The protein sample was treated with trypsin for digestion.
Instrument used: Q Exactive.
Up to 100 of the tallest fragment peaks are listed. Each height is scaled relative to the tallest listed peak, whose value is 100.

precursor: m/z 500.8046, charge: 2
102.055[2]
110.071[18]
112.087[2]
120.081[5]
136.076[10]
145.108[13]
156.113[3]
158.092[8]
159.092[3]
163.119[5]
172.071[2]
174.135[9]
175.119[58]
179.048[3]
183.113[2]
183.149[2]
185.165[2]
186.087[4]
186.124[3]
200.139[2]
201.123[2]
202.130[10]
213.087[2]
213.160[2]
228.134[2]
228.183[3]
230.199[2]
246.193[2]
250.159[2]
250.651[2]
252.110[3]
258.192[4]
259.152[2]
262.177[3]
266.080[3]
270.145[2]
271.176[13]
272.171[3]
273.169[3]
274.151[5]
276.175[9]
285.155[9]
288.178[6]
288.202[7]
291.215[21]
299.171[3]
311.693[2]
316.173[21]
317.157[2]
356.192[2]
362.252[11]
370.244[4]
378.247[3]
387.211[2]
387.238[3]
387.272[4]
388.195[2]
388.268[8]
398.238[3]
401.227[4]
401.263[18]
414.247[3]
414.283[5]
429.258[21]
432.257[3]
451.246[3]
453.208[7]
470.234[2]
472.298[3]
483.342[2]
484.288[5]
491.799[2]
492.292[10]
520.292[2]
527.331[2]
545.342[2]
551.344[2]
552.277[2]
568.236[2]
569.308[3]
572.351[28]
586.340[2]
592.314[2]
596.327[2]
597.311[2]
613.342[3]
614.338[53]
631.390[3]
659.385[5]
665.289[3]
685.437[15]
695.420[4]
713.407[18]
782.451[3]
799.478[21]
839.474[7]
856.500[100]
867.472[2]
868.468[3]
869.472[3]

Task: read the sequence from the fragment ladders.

Precursor record: m/z 500.8046 | charge 2+ | neutral mass 999.595 Da.

Start at 19.018 (water plus a proton) and follow the y series from the C-terminus:
y1 175.119: +156.101 = R
y2 288.202: +113.083 = L/I
y3 387.272: +99.070 = V
y5 572.351: +185.079 = a gap that may be A + N, or G + Q (this step gives no order)
y6 685.437: +113.086 = L/I
y7 799.478: +114.041 = N
Interval from the last y ion to the full peptide (MH+): 201.12 = G with the terminal +144.10

b series, N-terminal end first, starting from the mass of a proton (1.007):
b1 202.130: +201.123 = G with the terminal +144.10
b2 316.173: +114.043 = N
b3 429.258: +113.085 = L/I
b5 614.338: +185.080 = a gap that may be A + N, or G + Q (this step gives no order)
b6 713.407: +99.069 = V
(MH+ - H2O) less the final b ion: 269.18 = a gap that may be L/I + R (this step gives no order)

The steps fix (itraq4)-GNL{185.080}VLR, where a mass stands for residues that they leave open. Any L could be I.

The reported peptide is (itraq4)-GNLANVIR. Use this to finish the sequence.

185.080: AN, 185.080 by calculation
Total: 999.595 Da calculated, 999.595 Da from the precursor.

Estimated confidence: near certain
Marked peaks: 112.087: imm. R-NH3, 145.108: tag ion, 158.092: y1-NH3, 174.135: a1, 175.119: y1, 185.165: VI-CO internal, 186.087: AN internal, 200.139: NL-CO internal, 202.130: b1, 213.160: VI internal, 228.134: NL internal, 271.176: y2-NH3, 285.155: ANV internal, 288.178: a2, 288.202: y2, 299.171: NLA internal, 316.173: b2, 370.244: y3-NH3, 387.272: y3, 398.238: LANV internal, 401.263: a3, 429.258: b3, 484.288: y4-NH3, 491.799: parent-H2O++, 492.292: parent-NH3++, 572.351: y5, 586.340: a5, 596.327: b5-H2O, 597.311: b5-NH3, 614.338: b5, 685.437: y6, 713.407: b6, 782.451: y7-NH3, 799.478: y7